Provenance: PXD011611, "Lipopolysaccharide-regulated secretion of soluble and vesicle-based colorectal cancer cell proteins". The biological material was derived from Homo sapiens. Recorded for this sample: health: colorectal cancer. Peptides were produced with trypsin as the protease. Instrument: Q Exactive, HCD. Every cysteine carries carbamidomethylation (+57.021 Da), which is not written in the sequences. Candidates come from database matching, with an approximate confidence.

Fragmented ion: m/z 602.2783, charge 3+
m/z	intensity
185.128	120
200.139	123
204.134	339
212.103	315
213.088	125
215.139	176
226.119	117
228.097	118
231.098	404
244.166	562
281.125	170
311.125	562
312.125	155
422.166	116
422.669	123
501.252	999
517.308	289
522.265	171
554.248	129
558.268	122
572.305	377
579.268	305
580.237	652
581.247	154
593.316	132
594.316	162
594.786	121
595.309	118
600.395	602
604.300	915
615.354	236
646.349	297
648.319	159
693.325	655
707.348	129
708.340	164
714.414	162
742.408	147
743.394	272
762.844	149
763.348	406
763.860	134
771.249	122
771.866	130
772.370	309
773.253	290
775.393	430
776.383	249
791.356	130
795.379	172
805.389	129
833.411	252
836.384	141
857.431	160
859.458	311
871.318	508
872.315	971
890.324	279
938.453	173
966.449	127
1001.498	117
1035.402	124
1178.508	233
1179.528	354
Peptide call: HE[Methyl]LQANCYEEVKDR
Conf.: tentative, 40%
Ion assignments:
580.237 → b9++
775.393 → y6+
646.349 → y5+
517.308 → y4+
938.453 → y7+
522.265 → b4+
281.125 → b2+
707.348 → b6+